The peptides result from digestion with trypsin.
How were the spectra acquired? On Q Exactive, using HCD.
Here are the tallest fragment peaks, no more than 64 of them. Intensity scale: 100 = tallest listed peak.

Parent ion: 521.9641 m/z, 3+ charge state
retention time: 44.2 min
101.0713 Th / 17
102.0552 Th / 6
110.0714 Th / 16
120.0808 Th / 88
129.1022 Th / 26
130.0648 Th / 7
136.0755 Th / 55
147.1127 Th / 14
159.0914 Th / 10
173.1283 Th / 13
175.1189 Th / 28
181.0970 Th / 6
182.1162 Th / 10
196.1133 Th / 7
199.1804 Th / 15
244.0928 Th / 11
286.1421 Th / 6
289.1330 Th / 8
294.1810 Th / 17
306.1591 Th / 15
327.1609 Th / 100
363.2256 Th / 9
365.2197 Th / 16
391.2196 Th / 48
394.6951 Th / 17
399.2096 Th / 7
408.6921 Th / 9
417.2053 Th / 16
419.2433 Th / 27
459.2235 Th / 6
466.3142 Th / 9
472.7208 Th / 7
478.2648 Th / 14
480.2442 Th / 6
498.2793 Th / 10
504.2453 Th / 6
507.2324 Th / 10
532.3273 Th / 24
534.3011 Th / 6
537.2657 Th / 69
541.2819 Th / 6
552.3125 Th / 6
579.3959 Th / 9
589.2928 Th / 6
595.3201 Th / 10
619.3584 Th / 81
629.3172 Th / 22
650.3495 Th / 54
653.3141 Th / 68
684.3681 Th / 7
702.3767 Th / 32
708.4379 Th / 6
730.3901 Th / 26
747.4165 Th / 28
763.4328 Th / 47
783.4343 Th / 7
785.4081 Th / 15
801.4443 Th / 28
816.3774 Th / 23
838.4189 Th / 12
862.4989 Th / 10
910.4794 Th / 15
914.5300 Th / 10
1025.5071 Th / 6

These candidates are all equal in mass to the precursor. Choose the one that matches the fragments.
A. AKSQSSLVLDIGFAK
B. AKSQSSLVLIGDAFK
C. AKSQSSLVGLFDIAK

The answer is B. Compare the matched b and y ions: 9 for A, 12 for B and 6 for C.

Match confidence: near certain, 99%
Assigned peaks: 101.0713 imm. Q, 120.0808 imm. F, 129.1022 y1-H2O, 147.1127 y1, 244.0928 internal GDA, 286.1421 b6-H2O++, 294.1810 y2, 365.2197 y3, 480.2442 y4, 498.2793 y14+++, 537.2657 y5, 589.2928 b6, 650.3495 y6, 684.3681 b7-H2O, 702.3767 b7, 763.4328 y7, 783.4343 b8-H2O, 801.4443 b8, 862.4989 y8, 914.5300 b9